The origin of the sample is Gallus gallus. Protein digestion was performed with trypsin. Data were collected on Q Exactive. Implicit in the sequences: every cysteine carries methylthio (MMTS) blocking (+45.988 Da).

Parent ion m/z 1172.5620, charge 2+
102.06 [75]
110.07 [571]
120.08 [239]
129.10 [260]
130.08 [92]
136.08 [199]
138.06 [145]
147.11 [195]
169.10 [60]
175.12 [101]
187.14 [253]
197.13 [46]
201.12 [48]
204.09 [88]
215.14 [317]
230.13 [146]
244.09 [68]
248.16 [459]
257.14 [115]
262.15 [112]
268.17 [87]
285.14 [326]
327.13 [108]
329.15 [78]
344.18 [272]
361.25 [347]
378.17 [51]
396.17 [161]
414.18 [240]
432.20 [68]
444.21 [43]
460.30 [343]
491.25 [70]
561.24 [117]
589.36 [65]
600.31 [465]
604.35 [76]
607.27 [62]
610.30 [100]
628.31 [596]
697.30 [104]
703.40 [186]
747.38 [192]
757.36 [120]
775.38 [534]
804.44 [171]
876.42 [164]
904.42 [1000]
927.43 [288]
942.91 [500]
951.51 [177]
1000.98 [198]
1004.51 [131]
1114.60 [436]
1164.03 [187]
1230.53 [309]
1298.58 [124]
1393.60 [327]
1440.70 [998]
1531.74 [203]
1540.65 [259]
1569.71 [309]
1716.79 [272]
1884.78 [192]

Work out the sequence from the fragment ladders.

The 2+ precursor ion, m/z 1172.5620, has neutral mass 2343.109 Da.

Reading from the C-terminal end, the y series starts at water plus a proton (19.018):
y1 147.11: +128.09 = K
y2 248.16: +101.05 = T
y3 361.25: +113.09 = L/I
y5 589.36: +228.11 = perhaps D + L/I, or E + V, or M + P (order unknown)
y6 703.40: +114.04 = N
y7 804.44: +101.04 = T
y8 951.51: +147.07 = F
y(n) 1440.70: +489.19 = a gap, left open
Remainder from the last y ion to MH+: 903.42 = a gap, left open

b-ion series, N-terminus onward, starting at 1.007 (a proton):
b2 215.14: +214.13 = perhaps L/I + T (order unknown)
b3 344.18: +129.04 = E
b4 491.25: +147.07 = F
b5 628.31: +137.06 = H
b6 775.38: +147.07 = F
b7 904.42: +129.04 = E
b(n) 1230.53: +326.11 = possibly Y + Y
b(n) 1393.60: +163.07 = Y

What the steps support is <gap 214.13>EFHFE<gap 326.11>YFTN<gap 228.11>LTK; they leave the rest open. Leu and Ile weigh the same, so both are written L.

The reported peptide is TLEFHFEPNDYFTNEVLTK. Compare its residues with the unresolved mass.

The gap of 214.13 is TL, calculated 214.132.
The gap of 326.11 is PND, calculated 326.123.
The gap of 228.11 is EV, calculated 228.111.
The whole peptide comes to 2343.106 Da, against 2343.109 measured.

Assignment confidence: 0.99
Assigned peaks: imm E 102.06 | imm H 110.07 | imm F 120.08 | y1-H2O 129.10 | imm Y 136.08 | y1 147.11 | a2 187.14 | b2-H2O 197.13 | b2 215.14 | int NE 244.09 | y2 248.16 | int FH-CO 257.14 | int FH 285.14 | int PND 327.13 | b3 344.18 | y3 361.25 | int EFH-H2O 396.17 | int EFH 414.18 | int FHF 432.20 | b4 491.25 | int EFHF 561.24 | y5 589.36 | a5 600.31 | b10-NH3++ 607.27 | b5-H2O 610.30 | b5 628.31 | b11++ 697.30 | y6 703.40 | a6 747.38 | b6-H2O 757.36 | b6 775.38 | y7 804.44 | b7 904.42 | y15++ 927.43 | b15++ 942.91 | y8 951.51 | y16++ 1000.98 | y9 1114.60 | precursor-NH3++ 1164.03 | b10 1230.53 | b11 1393.60 | y12 1440.70 | b12 1540.65 | y13 1569.71 | y14 1716.79 | b15 1884.78